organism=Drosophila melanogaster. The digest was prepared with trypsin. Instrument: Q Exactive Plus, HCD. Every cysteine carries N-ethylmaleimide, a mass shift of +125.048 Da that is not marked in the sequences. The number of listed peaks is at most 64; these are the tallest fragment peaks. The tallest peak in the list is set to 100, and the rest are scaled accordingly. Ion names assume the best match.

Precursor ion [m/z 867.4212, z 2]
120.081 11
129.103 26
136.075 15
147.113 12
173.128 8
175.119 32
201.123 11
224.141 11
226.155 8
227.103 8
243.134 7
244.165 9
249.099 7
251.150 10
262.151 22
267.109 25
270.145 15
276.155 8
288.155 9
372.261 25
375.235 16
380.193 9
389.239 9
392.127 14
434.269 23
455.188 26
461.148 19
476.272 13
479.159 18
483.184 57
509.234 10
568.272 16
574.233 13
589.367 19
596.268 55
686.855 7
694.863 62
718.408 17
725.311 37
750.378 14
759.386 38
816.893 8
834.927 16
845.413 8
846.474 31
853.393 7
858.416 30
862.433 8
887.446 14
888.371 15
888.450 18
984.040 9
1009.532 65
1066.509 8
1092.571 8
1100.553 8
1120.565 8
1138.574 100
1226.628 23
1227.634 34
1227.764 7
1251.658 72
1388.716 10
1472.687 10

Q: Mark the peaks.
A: 175.119 y1 +R; 262.151 y2 +S; 375.235 y3 +I; 589.367 y5 +TL; 718.408 y6 +E; 846.474 y7 +Q; 1009.532 y8 +Y; 1138.574 y9 +E; 1251.658 y10 +L; 1388.716 y11 +H; 694.863 y11^2+; 759.386 y12^2+ +E; 816.893 y13^2+ +D; 483.184 b4; 596.268 b5 +L; 725.311 b6 +E; 888.371 b7 +Y; 1472.687 b12; 1120.565 y9-H2O; 750.378 y12-H2O^2+; 455.188 a4; 568.272 a5; 858.416 p-H2O^2+; 173.128 internal-IS-CO; 201.123 internal-IS; 243.134 internal-LE; 249.099 internal-EH-H2O; 251.150 internal-HL; 267.109 internal-EH; 380.193 internal-EHL; 509.234 internal-EHLE; 136.075 Y immonium

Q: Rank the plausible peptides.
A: TDEHLEYQETLISR (confident)